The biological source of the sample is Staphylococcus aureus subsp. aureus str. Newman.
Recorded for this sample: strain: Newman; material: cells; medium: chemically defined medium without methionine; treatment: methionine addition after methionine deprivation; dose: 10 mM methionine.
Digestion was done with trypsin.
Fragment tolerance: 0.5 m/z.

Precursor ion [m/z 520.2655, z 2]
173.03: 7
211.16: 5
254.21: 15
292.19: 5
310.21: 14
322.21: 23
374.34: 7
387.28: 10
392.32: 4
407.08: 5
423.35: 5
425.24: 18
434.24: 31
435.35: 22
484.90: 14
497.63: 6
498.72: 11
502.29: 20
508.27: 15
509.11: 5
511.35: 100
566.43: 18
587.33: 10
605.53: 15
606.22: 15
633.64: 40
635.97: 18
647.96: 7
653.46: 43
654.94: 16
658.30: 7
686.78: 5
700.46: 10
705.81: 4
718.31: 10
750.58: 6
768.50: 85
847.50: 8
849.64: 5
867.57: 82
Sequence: ATVDSMLFR [0.99]
Calculated mass: 1038.5168 Da; Intensity explained: 66%; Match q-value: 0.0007; From protein: Spermidine/putrescine import ATP-binding protein PotA (potA, Q99V03); Organism: Staphylococcus aureus; Precursor neutral mass: 1038.516 Da
Fragment ions:
173.03: 7 n/a
211.16: 5 n/a
254.21: 15 b3-H2O
292.19: 5 n/a
310.21: 14 n/a
322.21: 23 y2
374.34: 7 n/a
387.28: 10 b4
392.32: 4 n/a
407.08: 5 n/a
423.35: 5 n/a
425.24: 18 n/a
434.24: 31 y7(2+)
435.35: 22 y3
484.90: 14 y8(2+)
497.63: 6 n/a
498.72: 11 n/a
502.29: 20 n/a
508.27: 15 n/a
509.11: 5 n/a
511.35: 100 precursor-H2O(2+)
566.43: 18 y4
587.33: 10 b6-H2O
605.53: 15 n/a
606.22: 15 n/a
633.64: 40 n/a
635.97: 18 n/a
647.96: 7 n/a
653.46: 43 y5
654.94: 16 n/a
658.30: 7 n/a
686.78: 5 n/a
700.46: 10 b7-H2O
705.81: 4 n/a
718.31: 10 b7
750.58: 6 y6-H2O
768.50: 85 y6
847.50: 8 b8-H2O
849.64: 5 y7-H2O
867.57: 82 y7